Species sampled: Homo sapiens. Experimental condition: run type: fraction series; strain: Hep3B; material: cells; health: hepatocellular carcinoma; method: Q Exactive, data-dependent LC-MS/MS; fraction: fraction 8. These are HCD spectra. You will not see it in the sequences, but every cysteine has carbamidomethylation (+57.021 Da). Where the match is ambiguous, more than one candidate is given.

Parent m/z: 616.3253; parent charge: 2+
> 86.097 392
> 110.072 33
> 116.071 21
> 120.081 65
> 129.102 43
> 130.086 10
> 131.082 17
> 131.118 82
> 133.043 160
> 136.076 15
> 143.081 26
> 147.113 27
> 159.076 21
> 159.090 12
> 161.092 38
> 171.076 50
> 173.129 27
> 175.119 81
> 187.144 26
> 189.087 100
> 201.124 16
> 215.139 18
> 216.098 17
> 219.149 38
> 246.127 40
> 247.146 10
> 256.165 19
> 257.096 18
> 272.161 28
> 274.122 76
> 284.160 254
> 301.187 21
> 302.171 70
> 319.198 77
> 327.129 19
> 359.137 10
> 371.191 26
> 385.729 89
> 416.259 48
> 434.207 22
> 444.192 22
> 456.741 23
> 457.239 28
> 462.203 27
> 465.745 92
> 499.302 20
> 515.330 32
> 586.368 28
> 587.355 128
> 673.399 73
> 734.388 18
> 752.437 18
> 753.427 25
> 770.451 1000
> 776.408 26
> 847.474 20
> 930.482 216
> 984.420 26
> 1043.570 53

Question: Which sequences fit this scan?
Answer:
  STLCPSAVLQR - very strong, 99%

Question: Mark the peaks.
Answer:
86.10  immonium L/I
131.08  internal SA-CO
133.04  immonium C(cam)
159.08  internal SA
161.09  a2
171.08  b2-H2O
175.12  y1
187.14  internal TL-CO
189.09  b2
215.14  internal TL
246.13  internal LC-CO
274.12  internal LC
284.16  b3-H2O
302.17  b3
385.73  y7++
416.26  y3
434.21  a4
444.19  b4-H2O
456.74  y8-H2O++
462.20  b4
465.75  y8++
515.33  y4
586.37  y5
673.40  y6
752.44  y7-H2O
753.43  y7-NH3
770.45  y7
930.48  y8
1043.57  y9